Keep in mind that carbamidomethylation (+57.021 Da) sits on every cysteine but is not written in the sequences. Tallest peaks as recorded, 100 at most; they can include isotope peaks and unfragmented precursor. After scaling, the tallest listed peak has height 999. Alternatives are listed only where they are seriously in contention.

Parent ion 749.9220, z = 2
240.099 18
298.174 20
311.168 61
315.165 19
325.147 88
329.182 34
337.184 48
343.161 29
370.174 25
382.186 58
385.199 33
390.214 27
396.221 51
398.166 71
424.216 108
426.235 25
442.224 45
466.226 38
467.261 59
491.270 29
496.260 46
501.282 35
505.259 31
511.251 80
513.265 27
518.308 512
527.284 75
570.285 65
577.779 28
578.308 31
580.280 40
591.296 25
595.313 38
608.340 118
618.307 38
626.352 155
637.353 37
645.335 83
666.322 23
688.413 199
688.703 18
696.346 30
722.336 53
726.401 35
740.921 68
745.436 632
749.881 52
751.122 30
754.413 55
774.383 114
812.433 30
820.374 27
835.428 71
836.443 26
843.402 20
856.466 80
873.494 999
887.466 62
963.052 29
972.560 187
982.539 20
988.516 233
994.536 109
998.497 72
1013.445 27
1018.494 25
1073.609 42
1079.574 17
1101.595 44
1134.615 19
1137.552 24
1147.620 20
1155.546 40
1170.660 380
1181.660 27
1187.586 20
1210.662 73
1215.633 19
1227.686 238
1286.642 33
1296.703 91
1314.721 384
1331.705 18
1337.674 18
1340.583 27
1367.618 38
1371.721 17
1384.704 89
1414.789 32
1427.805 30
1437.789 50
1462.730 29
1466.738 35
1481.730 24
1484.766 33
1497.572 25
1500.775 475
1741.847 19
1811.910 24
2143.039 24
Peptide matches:
  AISGPTVQGGLPVFR, probability 0.99
Error: -0.6 ppm; Matched intensity: 55%; Cleavages seen: 10 of 14; Species: Homo sapiens; Order not fixed by the main ion series: G10-L11, P12-R15
What each peak is: 298.174 [PTV internal]; 311.168 [b(4)-18]; 329.182 [b(4)]; 343.161 [SGPT internal]; 426.235 [b(5)]; 501.282 [y(4)-17]; 518.308 [y(4)]; 527.284 [b(6)]; 608.340 [b(7)-18]; 626.352 [b(7)]; 688.413 [y(6)]; 740.921 [precursor-18^2+]; 745.436 [y(7)]; 754.413 [b(8)]; 856.466 [y(8)-17]; 873.494 [y(8)]; 972.560 [y(9)]; 1073.609 [y(10)]; 1170.660 [y(11)]; 1210.662 [y(12)-17]; 1227.686 [y(12)]; 1296.703 [y(13)-18]; 1314.721 [y(13)]; 1427.805 [y(14)]

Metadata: Sample source (organism): Homo sapiens. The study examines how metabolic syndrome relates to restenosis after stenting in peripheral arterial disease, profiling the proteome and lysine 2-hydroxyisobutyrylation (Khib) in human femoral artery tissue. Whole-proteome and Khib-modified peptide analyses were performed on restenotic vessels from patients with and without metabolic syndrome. Proteins were subjected to digestion with trypsin. The peptides were measured on timsTOF Pro. Multiply charged fragments may be listed at their singly charged m/z, since the data were charge-deconvoluted.